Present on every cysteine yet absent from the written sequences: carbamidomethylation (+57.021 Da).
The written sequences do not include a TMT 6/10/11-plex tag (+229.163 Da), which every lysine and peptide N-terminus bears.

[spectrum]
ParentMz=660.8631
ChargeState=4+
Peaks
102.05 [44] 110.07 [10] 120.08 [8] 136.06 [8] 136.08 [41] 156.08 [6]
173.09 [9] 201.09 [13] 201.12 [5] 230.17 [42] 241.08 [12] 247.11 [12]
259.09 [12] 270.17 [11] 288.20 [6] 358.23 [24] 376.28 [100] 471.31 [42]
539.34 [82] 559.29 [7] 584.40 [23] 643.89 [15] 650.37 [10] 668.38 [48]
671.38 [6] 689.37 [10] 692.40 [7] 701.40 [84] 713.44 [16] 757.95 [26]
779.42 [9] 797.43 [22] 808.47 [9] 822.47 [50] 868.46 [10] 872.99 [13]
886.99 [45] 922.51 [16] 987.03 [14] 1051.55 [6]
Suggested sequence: QILESEKDLEEAEEYK
Confidence: almost certain
Lower-ranked matches: n/a
Elemental formula: C108[13C]12H193N22[15N]3O40
Calculated monoisotopic mass: 2639.4150 Da
Share of listed intensity explained: 90%
Bonds covered: 13 of 15
Neutral mass: 2639.423 Da
Order not fixed by the main ion series: S5-K7
Labelled peaks:
- 102.05: E immonium
- 136.08: Y immonium
- 173.09: internal EA-CO
- 201.09: internal EA
- 230.17: tag ion
- 241.08: internal EE-H2O
- 259.09: internal EE
- 270.17: y_2^2
- 358.23: b_1
- 376.28: y_1
- 471.31: b_2
- 539.34: y_2
- 584.40: b_3
- 643.89: b_7^2
- 650.37: y_3-H2O
- 668.38: y_3
- 689.37: internal SEKD
- 692.40: b_8-H2O^2
- 701.40: b_8^2
- 713.44: b_4
- 757.95: b_9^2
- 779.42: y_4-H2O
- 797.43: y_4
- 822.47: b_10^2
- 868.46: y_5
- 886.99: b_11^2
- 922.51: b_12^2
- 987.03: b_13^2
- 1051.55: b_14^2

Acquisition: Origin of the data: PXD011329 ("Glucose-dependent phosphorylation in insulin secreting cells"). Organism of origin: Rattus norvegicus. Recorded for this sample: strain: INS-1E; material: cell lysate; medium: Krebs-Ringer bicarbonate HEPES buffer; extract: TiO2 phosphopeptide-enriched; multiplexed conditions: high glucose 16.7 mM and low glucose 2.5 mM at 5, 30 and 60 min. Proteolytic enzyme: trypsin. Instrument used: LTQ Orbitrap Elite.